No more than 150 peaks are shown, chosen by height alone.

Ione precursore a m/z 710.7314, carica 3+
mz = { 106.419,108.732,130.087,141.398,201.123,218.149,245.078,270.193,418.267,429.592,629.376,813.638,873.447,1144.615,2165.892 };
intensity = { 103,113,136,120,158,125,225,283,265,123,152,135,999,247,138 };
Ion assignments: 873.447 b7, 270.193 b2, 418.267 y4, 1144.615 b10, 245.078 int ED, 201.123 y2-NH3, 629.376 b5, 130.087 y1-NH3, 218.149 y2
Leading candidate: RIPYVEDIGTINEVISLAK
ID confidence: 0.90
Formula: C96H160N24O30
Theoretical neutral mass: 2129.1732 Da
Intensity explained: 78%
Cleavages seen: 6 of 18
Measured neutral mass: 2129.172 Da
Order taken from the database: R1-I2, P3-V5, E6-D7, I8-T10, I11-I15, S16-L17, A18-K19

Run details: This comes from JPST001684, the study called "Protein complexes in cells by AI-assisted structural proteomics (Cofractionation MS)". Sample origin: Bacillus subtilis subsp. subtilis str. 168. The sample: strain: 168. Digest: trypsin. The mass spectrometer used for acquisition was Q Exactive.